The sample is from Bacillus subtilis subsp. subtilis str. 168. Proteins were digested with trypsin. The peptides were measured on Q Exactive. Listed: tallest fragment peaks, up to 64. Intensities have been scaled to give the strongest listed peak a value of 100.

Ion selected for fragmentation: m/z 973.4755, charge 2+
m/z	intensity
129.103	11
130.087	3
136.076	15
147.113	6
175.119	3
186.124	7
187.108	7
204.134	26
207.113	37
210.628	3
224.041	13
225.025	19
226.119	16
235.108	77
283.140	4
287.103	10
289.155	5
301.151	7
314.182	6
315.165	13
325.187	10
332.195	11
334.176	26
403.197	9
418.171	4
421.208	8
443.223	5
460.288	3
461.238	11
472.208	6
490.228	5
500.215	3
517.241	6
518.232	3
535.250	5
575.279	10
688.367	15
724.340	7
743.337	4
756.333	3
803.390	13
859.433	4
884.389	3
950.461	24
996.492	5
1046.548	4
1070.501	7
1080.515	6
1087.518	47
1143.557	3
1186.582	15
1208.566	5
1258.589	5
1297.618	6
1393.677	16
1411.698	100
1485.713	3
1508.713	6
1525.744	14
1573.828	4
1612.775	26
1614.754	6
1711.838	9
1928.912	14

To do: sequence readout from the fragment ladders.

The uncharged mass of the precursor at m/z 973.4755 (2+) is 1944.936 Da.

y-ion ladder, read starting at the C-terminus, from H2O plus a proton (19.018):
y1 147.113: +128.095 = K
y2 204.134: +57.021 = G
y3 332.195: +128.061 = Q
y4 461.238: +129.043 = E
y5 575.279: +114.041 = N
y6 688.367: +113.088 = L/I
y7 803.390: +115.023 = D
y8 950.461: +147.071 = F
y9 1087.518: +137.057 = H
y10 1186.582: +99.064 = V
y12 1411.698: +225.116 = tentatively P + Q, order unknown
y13 1525.744: +114.046 = N
y14 1612.775: +87.031 = S
y15 1711.838: +99.063 = V
From the final y ion to the whole peptide (MH+): 234.11 = tentatively A + Y, or F + S, or H + P, order unknown

b ladder (N-terminus first), start = proton (1.007):
b2 235.108: +234.101 = tentatively A + Y, or F + S, or H + P, order unknown
b3 334.176: +99.068 = V
b4 421.208: +87.032 = S
b5 535.250: +114.042 = N
b? 859.433: +324.183 = a gap (residues unknown)
b? 996.492: +137.059 = H
b? 1143.557: +147.065 = F
b? 1258.589: +115.032 = D
b? 1485.713: +227.124 = tentatively A + R, or L/I + N, or Q + V, order unknown
b? 1614.754: +129.041 = E
Remaining mass between the last b ion and MH+ - H2O: 313.18 = a gap (residues unknown)

These singly charged ions give only part of the sequence: [234.101 Da]VSN[225.116 Da]VHFDLNEQGK. Mass does not tell L from I, so L stands for either.

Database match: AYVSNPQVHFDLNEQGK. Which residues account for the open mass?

AY accounts for the 234.101 gap (calc. 234.100).
PQ accounts for the 225.116 gap (calc. 225.111).
Its calculated mass is 1944.933 Da, and the precursor gives 1944.936.

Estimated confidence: 99%
Matched peaks: 129.103 y1-18, 130.087 y1-17, 136.076 Y immonium, 147.113 y1, 186.124 y2-18, 187.108 y2-17, 204.134 y2, 207.113 a2, 226.119 PQ internal, 235.108 b2, 283.140 VSN-18 internal, 301.151 VSN internal, 314.182 y3-18, 315.165 y3-17, 325.187 PQV internal, 332.195 y3, 334.176 b3, 403.197 b4-18, 421.208 b4, 443.223 y4-18, 461.238 y4, 490.228 FDLN internal, 517.241 b5-18, 535.250 b5, 575.279 y5, 688.367 y6, 724.340 PQVHFD internal, 743.337 b7-17, 803.390 y7, 859.433 b8, 950.461 y8, 996.492 b9, 1087.518 y9, 1143.557 b10, 1186.582 y10, 1258.589 b11, 1297.618 y11-17, 1393.677 y12-18, 1411.698 y12, 1485.713 b13, 1508.713 y13-17, 1525.744 y13, 1612.775 y14, 1614.754 b14, 1711.838 y15